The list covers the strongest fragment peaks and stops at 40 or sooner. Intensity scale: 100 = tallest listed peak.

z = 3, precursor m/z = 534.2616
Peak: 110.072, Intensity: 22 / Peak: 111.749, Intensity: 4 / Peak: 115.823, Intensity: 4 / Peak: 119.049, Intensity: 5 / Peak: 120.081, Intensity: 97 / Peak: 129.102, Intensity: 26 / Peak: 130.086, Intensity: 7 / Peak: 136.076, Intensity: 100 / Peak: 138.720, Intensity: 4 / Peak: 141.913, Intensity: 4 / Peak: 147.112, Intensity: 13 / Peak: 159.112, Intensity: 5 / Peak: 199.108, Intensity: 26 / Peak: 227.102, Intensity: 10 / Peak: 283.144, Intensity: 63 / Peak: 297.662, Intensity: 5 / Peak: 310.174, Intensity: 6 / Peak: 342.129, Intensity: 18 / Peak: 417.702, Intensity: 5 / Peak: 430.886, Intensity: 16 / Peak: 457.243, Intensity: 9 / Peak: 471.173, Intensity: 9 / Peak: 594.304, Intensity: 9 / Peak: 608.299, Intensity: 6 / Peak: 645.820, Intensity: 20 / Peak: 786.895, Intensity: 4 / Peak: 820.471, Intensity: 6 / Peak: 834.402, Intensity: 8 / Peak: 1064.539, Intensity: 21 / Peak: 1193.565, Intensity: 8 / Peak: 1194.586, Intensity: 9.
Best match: FYPEDEILHFYK
Assignment confidence: 99%
Theoretical neutral mass: 1599.7609 Da
Precursor error: +1.3 ppm
Intensity explained: 86%
Bond coverage: 8 of 11
Assigned peaks: 110.072 imm H, 120.081 imm F, 129.102 y_1-H2O, 130.086 y_1-NH3, 136.076 imm Y, 147.112 y_1, 199.108 internal-PE-CO, 227.102 internal-PE, 283.144 a_2, 310.174 y_2, 342.129 internal-PED, 457.243 y_3, 471.173 internal-PEDE, 594.304 y_4, 645.820 y_10^2, 820.471 y_6, 1064.539 y_8, 1193.565 y_9

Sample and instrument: Sample: Homo sapiens. The sample: method: Q Exactive, LC-MS/MS. Fragmentation was done with HCD.